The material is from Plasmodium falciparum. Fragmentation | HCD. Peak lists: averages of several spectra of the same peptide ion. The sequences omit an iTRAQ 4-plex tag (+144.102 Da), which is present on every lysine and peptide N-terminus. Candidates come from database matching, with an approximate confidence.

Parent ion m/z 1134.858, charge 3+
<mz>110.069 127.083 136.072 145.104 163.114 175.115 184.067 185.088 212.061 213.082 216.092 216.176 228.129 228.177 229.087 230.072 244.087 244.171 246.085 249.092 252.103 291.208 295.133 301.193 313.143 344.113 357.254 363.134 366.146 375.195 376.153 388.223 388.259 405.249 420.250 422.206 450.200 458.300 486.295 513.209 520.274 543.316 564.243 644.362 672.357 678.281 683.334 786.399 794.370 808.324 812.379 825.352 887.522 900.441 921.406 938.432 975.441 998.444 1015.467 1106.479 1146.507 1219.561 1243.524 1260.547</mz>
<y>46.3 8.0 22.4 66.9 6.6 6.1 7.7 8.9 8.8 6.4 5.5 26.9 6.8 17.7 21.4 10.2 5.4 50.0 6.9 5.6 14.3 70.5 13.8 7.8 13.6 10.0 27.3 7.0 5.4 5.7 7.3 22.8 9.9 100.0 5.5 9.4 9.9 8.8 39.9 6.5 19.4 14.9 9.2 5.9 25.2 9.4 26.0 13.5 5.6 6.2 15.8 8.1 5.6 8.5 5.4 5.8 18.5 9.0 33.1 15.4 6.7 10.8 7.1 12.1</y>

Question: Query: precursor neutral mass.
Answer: Taking the proton mass 1.00728 off the m/z and then multiplying by 3 gives 3401.552 Da.

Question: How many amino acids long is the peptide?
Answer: Peptide length = 26 residues.

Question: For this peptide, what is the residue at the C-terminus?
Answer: K, that is, lysine.

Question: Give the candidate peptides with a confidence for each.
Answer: VIEGENNDMNVPSQHNNFLMYEYDNK
Match confidence: 99%

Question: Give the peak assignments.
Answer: 110.069 is Imm-H; 136.072 is Imm-Y; 145.104 is tag ion; 185.088 is int. PS; 216.092 is int. SQ; 216.176 is a1; 229.087 is int. NN; 230.072 is int. ND; 244.087 is int. EN; 244.171 is b1; 246.085 is int. MN; 252.103 is int. HN; 291.208 is y1; 295.133 is int. PSQ-H2O; 313.143 is int. PSQ; 344.113 is int. NND; 357.254 is b2; 366.146 is int. HNN; 375.195 is int. NFL; 376.153 is int. NNF; 388.223 is y2-NH3; 405.249 is y2; 450.200 is int. PSQH; 458.300 is a3; 486.295 is b3; 513.209 is int. HNNF; 520.274 is y3; 543.316 is b4; 564.243 is int. PSQHN; 644.362 is a5; 672.357 is b5; 678.281 is int. PSQHNN; 683.334 is y4; 786.399 is b6; 794.370 is y5-H2O; 812.379 is y5; 900.441 is b7; 921.406 is y13-H2O++; 975.441 is y6; 998.444 is b8-NH3; 1015.467 is b8; 1106.479 is y7; 1146.507 is b9; 1219.561 is y8; 1243.524 is b10-NH3; 1260.547 is b10

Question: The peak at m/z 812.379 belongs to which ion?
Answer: What appears at m/z 812.379 is y5, namely the last 5 residues (EYDNK), charge 1+.

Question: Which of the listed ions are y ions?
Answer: y1, y2, y3, y4, y5, y6, y7 and y8.

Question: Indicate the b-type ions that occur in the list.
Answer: b1, b2, b3, b4, b5, b6, b7, b8, b9 and b10.